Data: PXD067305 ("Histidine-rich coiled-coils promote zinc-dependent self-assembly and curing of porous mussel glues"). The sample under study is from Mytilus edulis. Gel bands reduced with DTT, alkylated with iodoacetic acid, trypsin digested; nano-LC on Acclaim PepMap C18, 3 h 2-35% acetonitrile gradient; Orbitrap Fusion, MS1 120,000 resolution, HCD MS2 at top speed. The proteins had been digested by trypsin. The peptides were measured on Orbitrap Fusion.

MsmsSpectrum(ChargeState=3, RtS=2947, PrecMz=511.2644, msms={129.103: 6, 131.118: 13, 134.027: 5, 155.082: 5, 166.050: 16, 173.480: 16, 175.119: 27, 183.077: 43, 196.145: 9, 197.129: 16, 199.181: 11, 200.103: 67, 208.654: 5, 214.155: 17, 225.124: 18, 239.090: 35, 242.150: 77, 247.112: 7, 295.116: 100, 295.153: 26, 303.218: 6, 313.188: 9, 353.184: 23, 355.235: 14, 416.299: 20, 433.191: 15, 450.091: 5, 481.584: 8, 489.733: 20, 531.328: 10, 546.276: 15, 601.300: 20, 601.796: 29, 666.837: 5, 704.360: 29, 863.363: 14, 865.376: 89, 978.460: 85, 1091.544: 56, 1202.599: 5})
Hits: not identified